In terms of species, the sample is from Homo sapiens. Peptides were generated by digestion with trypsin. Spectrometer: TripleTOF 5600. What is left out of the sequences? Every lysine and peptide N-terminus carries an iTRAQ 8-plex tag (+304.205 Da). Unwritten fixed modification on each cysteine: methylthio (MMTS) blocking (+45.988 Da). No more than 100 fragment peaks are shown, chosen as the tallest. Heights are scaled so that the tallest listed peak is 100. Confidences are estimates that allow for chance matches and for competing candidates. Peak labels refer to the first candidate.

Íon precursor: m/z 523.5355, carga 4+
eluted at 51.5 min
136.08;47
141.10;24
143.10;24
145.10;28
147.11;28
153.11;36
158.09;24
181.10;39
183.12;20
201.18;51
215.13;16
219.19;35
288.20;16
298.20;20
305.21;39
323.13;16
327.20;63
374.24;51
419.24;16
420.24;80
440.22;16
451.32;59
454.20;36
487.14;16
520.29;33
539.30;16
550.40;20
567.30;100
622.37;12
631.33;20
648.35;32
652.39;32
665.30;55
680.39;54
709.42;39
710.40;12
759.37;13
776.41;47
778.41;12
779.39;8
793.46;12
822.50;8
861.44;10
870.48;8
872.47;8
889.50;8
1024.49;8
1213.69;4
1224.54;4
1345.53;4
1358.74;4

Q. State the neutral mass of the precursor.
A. (m/z − 1.00728) × 4 = 2090.113 Da.

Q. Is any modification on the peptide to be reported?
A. The answer is no.

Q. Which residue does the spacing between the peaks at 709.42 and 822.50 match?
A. Spacing 113.08 -> leucine or isoleucine (L/I), residue mass 113.08.

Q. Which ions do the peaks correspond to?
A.
451.32,y1 +K
622.37,y3 +GN
709.42,y4 +S
822.50,y5 +L
454.20,b1 +C
665.30,b3 +PN
648.35,y9-H2O++
861.44,b5-H2O
1024.49,b6-H2O
136.08,imm(Y)

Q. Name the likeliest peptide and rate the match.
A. CPNLTYLNLSGNK [0.99]

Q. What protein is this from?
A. Acidic leucine-rich nuclear phosphoprotein 32 family member E (ANP32E, Q9BTT0), residues 87 to 99.

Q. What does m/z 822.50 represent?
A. The peak at m/z 822.50 belongs to y5, i.e. the last 5 residues (LSGNK), charge 1+.

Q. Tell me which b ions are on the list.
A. b1 and b3.